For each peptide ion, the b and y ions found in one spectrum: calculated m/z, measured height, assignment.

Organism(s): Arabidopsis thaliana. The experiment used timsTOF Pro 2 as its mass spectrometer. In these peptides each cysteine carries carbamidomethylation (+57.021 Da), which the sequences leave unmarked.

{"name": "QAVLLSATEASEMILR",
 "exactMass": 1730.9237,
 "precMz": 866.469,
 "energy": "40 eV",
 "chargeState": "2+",
 "mzs": [299.17,401.29,412.26,525.34,532.33,612.37,748.40,819.44,948.48,1049.53,1120.57,1207.60,1320.68,1433.77,1532.84],
 "intensities": [61,100,62,52,43,54,28,41,38,52,67,19,38,22,20],
 "ann": ["b3","y3","b4","b5","y4","b6","y6","y7","y8","y9","y10","y11","y12","y13","y14"]}

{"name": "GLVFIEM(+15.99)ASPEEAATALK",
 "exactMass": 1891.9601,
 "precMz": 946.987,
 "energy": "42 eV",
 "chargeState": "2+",
 "mzs": [270.18,417.25,432.28,503.32,530.33,574.36,659.38,806.41,877.45,929.49,1016.53,1061.53,1087.56,1234.60,1363.64,1476.73],
 "intensities": [68,88,57,100,90,88,59,44,63,78,100,32,57,69,57,49],
 "ann": ["b3","b4","y4","y5","b5","y6","b6","b7","b8","y9","y10","b10","y11","y12","y13","y14"]}

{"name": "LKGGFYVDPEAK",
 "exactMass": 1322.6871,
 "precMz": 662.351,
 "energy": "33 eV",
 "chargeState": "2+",
 "mzs": [299.21,347.19,444.25,503.30,559.27,666.36,765.43,821.40,880.46,968.47,977.51,1025.49,1082.52,1106.55],
 "intensities": [27,44,56,50,40,41,37,58,56,45,58,31,52,100],
 "ann": ["b3","y3","y4","b5","y5","b6","b7","y7","b8","y8","b9","y9","y10","b10"]}

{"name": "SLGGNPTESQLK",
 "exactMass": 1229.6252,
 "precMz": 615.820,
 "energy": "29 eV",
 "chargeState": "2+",
 "mzs": [260.20,475.29,526.26,604.33,705.38,756.35,802.43,916.47,971.44,973.49,1030.52],
 "intensities": [89,90,51,38,68,83,56,76,48,100,38],
 "ann": ["y2","y4","b6","y5","y6","b8","y7","y8","b10","y9","y10"]}

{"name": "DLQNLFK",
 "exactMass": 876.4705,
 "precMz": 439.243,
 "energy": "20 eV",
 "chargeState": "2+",
 "mzs": [357.18,407.27,521.31,649.37,731.37,762.45],
 "intensities": [20,48,49,100,38,41],
 "ann": ["b3","y3","y4","y5","b6","y6"]}

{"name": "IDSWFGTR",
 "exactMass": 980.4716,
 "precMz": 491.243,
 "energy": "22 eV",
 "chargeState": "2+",
 "mzs": [333.19,480.26,666.34,753.37,868.39],
 "intensities": [75,75,68,65,100],
 "ann": ["y3","y4","y5","y6","y7"]}